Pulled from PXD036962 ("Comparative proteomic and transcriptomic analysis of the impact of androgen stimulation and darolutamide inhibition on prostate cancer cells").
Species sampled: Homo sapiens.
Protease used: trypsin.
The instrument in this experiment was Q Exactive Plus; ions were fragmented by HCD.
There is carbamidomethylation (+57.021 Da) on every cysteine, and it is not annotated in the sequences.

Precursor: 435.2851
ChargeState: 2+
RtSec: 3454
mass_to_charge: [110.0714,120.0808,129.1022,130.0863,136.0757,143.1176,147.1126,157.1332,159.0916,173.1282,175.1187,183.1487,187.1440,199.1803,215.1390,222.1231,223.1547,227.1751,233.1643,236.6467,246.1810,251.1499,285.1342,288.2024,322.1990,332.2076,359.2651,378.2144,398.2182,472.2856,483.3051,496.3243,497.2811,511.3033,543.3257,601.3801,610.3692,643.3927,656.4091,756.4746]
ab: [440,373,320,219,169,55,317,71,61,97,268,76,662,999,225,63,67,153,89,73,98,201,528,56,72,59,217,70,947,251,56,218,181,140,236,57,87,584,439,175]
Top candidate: LLFHLVK (leaning, 65%) / LIFHLVK (doubtful, 35%)
These differ only by I and L, which have the same mass.
Neutral mass: 868.556 Da
Identified fragments (first sequence):
imm. H	110.0714
imm. F	120.0808
y1-H2O	129.1022
y1-NH3	130.0863
y1	147.1126
a2	199.1803
int HL-CO	223.1547
b2	227.1751
y2	246.1810
int HL	251.1499
int FH	285.1342
y5(2+)	322.1990
y3	359.2651
int LFH	398.2182
a4	483.3051
y4	496.3243
b4	511.3033
y5	643.3927
y6	756.4746